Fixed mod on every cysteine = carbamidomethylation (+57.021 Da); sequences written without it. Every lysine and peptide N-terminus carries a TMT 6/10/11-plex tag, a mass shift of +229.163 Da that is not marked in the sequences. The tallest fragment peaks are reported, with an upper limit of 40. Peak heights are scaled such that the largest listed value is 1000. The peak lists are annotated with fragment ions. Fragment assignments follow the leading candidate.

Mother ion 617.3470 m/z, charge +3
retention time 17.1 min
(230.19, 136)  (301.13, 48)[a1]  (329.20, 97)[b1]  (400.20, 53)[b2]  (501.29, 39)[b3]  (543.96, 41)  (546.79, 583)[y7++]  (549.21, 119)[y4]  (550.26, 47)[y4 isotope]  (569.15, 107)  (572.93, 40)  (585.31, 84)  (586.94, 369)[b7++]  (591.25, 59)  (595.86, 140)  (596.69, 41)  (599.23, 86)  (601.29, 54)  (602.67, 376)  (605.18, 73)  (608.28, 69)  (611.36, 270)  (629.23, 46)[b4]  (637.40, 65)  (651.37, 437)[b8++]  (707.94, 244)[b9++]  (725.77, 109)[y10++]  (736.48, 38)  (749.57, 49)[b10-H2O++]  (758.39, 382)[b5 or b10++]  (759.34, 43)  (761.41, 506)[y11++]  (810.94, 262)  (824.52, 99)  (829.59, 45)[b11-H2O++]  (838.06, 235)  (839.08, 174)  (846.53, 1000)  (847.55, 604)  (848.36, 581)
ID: VATQEGKEITCR
Posterior probability: 0.99
Modifications: only the fixed ones
Elemental formula: C72[13C]8H138N20[15N]2O25S
Calculated mass: 1849.0133 Da
Precursor error: +3.2 ppm
Matched intensity: 40%
Bond coverage: 8 of 11
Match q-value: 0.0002
Protein match: Gamma-glutamylcyclotransferase (GGCT, O75223)
Protein positions: 112-123
Precursor neutral mass: 1849.019 Da
Order not shown by the fragments: G6-K7, T10-R12

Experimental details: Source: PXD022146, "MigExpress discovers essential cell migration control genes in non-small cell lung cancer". Biological source: Homo sapiens. Digestion: trypsin. Measured on Orbitrap Fusion Lumos (CID). Fragments were measured at unit resolution, so match them within 0.5 m/z.